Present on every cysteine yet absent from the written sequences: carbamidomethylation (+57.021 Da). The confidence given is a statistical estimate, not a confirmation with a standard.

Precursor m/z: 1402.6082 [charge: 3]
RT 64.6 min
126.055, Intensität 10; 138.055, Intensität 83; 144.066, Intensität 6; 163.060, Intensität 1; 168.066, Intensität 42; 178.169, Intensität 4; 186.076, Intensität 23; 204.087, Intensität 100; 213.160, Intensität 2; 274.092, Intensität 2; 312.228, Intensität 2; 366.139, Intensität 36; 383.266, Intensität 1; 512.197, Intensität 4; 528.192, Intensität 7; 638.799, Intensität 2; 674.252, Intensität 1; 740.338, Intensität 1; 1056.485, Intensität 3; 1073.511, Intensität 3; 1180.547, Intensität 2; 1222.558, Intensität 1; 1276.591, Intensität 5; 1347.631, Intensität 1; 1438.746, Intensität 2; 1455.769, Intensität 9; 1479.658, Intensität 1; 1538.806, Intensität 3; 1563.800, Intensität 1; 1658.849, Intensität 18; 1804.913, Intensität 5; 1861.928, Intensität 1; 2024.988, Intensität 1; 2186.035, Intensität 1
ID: VLVAPPSEEANTTK plus an N-glycan near 2750 Da; its composition is open 0.90
Peak annotations: 1073.51 = y10, 213.16 = b2, 312.23 = b3, 383.27 = b4, 1056.49 = y10-NH3, 138.06 = ox HexNAc fragment, 144.07 = ox HexNAc fragment, 168.07 = ox HexNAc-2H2O, 186.08 = ox HexNAc-H2O, 204.09 = ox HexNAc, 366.14 = ox HexHexNAc, 512.20 = ox HexHexNAcFuc, 528.19 = ox Hex2HexNAc, 1455.77 = Y0, 1658.85 = Y1, 1804.91 = Y1+Fuc, 1861.93 = Y2, 2186.04 = Y4

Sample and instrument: Sample conditions: organism: Mus musculus; material: brain; treatment: untreated; extract: C18 desalting, MAX then HILIC glycopeptide enrichment. Protease used: trypsin. Instrument = Orbitrap Fusion Lumos; fragmentation = HCD.